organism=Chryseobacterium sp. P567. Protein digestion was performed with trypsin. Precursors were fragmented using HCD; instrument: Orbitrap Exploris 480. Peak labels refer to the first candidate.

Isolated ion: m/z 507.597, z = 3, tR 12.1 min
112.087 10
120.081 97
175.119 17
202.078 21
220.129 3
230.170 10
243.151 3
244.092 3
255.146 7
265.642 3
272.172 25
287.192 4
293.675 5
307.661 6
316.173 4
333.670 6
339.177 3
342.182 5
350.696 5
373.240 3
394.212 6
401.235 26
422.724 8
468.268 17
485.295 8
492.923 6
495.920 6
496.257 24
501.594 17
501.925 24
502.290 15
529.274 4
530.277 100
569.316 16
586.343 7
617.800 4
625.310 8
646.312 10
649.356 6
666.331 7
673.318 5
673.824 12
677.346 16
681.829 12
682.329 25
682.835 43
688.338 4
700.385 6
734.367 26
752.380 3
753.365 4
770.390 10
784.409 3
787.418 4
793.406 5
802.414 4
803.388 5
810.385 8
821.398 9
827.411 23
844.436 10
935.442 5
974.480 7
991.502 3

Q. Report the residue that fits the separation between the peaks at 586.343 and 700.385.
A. Taking the difference yields 114.042, in agreement with asparagine (N), residue mass 114.043.

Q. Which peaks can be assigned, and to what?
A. 175.119: y1; 272.172: y2; 485.295: y4; 243.151: y4++; 586.343: y5; 293.675: y5++; 700.385: y6; 350.696: y6++; 787.418: y7; 394.212: y7++; 844.436: y8; 422.724: y8++; 991.502: y9; 496.257: y9++; 617.800: y11++; 287.192: b1; 401.235: b2; 530.277: b3; 677.346: b4; 734.367: b5; 821.398: b6; 935.442: b7; 625.310: b10++; 255.146: y2-NH3; 468.268: y4-NH3; 569.316: y5-NH3; 342.182: y6-NH3++; 770.390: y7-NH3; 827.411: y8-NH3; 974.480: y9-NH3; 803.388: b6-H2O; 373.240: a2; 793.406: a6; 501.594: precursor-H2O+++; 501.925: precursor-NH3+++; 244.092: internal NE; 112.087: R-NH3 immonium; 120.081: F immonium; 230.170: cleaved tag

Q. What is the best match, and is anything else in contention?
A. (tmt)-GNEFGSNTGRPR
Confidence: very high
Runners-up: none

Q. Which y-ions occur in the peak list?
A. y1, y2, y4, y5, y6, y7, y8, y9 and y11.

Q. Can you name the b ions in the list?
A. b1, b2, b3, b4, b5, b6, b7 and b10.

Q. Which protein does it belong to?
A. Adenylosuccinate synthetase (purA, A0A411DHZ1, Chryseobacterium indologenes), residues 294 to 305.